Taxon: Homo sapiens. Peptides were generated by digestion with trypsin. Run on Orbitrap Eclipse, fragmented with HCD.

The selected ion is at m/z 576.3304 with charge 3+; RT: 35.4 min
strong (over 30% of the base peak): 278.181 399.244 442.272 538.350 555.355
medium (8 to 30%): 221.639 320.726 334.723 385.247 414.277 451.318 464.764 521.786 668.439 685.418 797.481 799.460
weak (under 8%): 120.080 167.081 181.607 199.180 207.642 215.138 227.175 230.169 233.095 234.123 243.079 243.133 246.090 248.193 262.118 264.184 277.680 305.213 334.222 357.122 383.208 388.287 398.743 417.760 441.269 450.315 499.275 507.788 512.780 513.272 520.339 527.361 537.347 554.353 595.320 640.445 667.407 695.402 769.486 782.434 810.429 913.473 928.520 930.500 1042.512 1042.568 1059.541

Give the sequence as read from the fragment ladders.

With a charge of 3+, the precursor at m/z 576.3304 amounts to 1725.969 Da as a neutral molecule.

y series, read from the C-terminus, beginning at water plus a proton (19.018):
y1 451.318: +432.300 = K(+304.21)
y2 538.350: +87.032 = S
y3 685.418: +147.068 = F
y4 799.460: +114.042 = N
y5 930.500: +131.040 = M
y6 1059.541: +129.041 = E
Between the last y ion and the whole peptide (MH+): 667.44 = unidentified residues

Start at 1.007 (a proton) and follow the b series from the N-terminus:
b1 442.272: +441.265 = H with the terminal +304.21
b2 555.355: +113.083 = L/I
b3 668.439: +113.084 = L/I
b4 797.481: +129.042 = E
b5 928.520: +131.039 = M
b6 1042.568: +114.048 = N
End of the b ladder to MH+ - H2O: 666.40 = unidentified residues

For the matched peptide, [TMTpro]-HILEMNFSK[TMTpro], the calculated mass is 1725.973 Da. These steps cannot tell L from I.

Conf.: almost certain
Labelled peaks:
imm. F 120.080
internal IL-CO 199.180
internal LE-CO 215.138
b1^2 221.639
internal IL 227.175
internal NF-CO 234.123
internal LE 243.133
internal MN 246.090
internal NF 262.118
b2^2 278.181
intact tag 305.213
b3^2 334.723
b4^2 399.244
a1 414.277
b1 442.272
y1 451.318
b5^2 464.764
b6-H2O^2 512.780
b6-NH3^2 513.272
y2-H2O 520.339
b6^2 521.786
a2 527.361
b2-H2O 537.347
y2 538.350
b2 555.355
b7^2 595.320
a3 640.445
y3-H2O 667.407
b3 668.439
y3 685.418
a4 769.486
y4-NH3 782.434
b4 797.481
y4 799.460
y5-NH3 913.473
b5 928.520
y5 930.500
y6-NH3 1042.512
b6 1042.568
y6 1059.541